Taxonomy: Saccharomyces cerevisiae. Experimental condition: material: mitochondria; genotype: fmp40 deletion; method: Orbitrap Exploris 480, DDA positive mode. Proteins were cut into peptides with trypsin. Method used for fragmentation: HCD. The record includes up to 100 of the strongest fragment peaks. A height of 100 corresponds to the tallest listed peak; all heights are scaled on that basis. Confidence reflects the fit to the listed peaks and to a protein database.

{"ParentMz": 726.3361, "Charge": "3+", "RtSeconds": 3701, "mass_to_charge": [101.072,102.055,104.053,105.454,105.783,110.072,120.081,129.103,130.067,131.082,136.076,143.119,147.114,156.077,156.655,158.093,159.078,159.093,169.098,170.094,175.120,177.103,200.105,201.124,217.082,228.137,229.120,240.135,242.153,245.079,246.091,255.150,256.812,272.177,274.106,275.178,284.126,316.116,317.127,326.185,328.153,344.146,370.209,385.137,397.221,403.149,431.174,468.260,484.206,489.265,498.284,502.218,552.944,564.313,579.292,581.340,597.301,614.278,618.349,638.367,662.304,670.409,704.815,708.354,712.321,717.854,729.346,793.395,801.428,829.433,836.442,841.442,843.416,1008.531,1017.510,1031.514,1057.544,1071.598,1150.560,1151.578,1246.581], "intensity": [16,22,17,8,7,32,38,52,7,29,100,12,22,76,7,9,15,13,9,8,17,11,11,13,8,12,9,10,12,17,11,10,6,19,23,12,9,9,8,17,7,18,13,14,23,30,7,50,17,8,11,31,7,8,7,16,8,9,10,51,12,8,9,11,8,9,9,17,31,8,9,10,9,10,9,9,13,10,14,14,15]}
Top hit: SADEVINMANDSEYGLAAGIH
Estimated probability: 0.99
Alternatives: none found
PTMs: none; Elemental formula: C91H141N25O35S; Calculated mass: 2175.9743 Da; Precursor mass error: +5.6 ppm; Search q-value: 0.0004; Protein's organism: Saccharomyces cerevisiae; Measured neutral mass: 2175.986 Da; Termini: one end was not made by the enzyme; Order not shown by the fragments: S1-A2, I6-N7, M8-A9, N10-D11, S12-E13, G19-I20
Explained peaks:
* 156.077 = y1 +H
* 326.185 = y3 +GI
* 397.221 = y4 +A
* 468.260 = y5 +A
* 581.340 = y6 +L
* 638.367 = y7 +G
* 801.428 = y8 +Y
* 1017.510 = y10 +SE
* 1246.581 = y12 +ND
* 159.078 = b2 +SA
* 274.106 = b3 +D
* 403.149 = b4 +E
* 502.218 = b5 +V
* 729.346 = b7 +IN
* 385.137 = b4-H2O
* 484.206 = b5-H2O
* 712.321 = b7-NH3
* 131.082 = a2
* 200.105 = int. AAG
* 201.124 = int. EV-CO
* 217.082 = int. SE
* 228.137 = int. IN
* 229.120 = int. EV
* 242.153 = int. GLA
* 245.079 = int. DE
* 246.091 = int. NM
* 316.116 = int. ADE
* 344.146 = int. DEV
* 431.174 = int. NMAN
* 102.055 = immonium E
* 104.053 = immonium M
* 110.072 = immonium H
* 136.076 = immonium Y